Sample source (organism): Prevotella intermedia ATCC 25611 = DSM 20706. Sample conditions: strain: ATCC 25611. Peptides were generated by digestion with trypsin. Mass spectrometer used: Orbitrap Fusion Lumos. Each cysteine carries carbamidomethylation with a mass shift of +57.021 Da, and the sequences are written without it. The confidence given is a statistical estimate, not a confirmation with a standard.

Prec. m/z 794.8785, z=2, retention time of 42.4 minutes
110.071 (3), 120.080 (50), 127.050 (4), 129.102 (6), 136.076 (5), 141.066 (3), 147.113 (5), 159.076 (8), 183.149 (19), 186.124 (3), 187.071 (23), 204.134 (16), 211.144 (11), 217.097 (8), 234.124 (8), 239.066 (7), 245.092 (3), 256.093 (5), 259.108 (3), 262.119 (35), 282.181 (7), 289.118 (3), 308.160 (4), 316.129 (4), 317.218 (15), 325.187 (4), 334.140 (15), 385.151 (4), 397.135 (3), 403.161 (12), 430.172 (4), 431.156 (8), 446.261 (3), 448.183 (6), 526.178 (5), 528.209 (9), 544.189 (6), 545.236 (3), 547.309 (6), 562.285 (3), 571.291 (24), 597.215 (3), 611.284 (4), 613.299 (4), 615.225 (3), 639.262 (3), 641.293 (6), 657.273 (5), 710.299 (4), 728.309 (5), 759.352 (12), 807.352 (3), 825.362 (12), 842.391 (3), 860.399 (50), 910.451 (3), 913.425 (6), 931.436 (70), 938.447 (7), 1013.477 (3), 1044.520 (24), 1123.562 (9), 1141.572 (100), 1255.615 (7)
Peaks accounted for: 120.08: immonium F, 129.10: y1-H2O+, 147.11: y1+, 159.08: a2+, 183.15: int(PL-CO), 186.12: y2-H2O+, 187.07: b2+, 204.13: y2+, 211.14: int(PL), 234.12: int(FN-CO), 262.12: int(FN), 282.18: int(PLA), 316.13: b3-H2O+, 317.22: y3+, 325.19: int(NPL), 334.14: b3+, 430.17: b4-H2O+, 431.16: b4-NH3+, 446.26: y4+, 448.18: b4+, 528.21: b5-NH3+, 545.24: b5+, 547.31: y5+, 562.29: y11-H2O++, 571.29: y11++, 641.29: b6-NH3+, 759.35: y7+, 842.39: y8-H2O+, 860.40: y8+, 913.43: y9-H2O+, 931.44: y9+, 1044.52: y10+, 1123.56: y11-H2O+, 1141.57: y11+, 1255.62: y12+
Likeliest peptide: GEFNPLATN[Ammonia-loss]DTELGK
Confidence: 75%
Competing matches: another sequence or form, probability 25%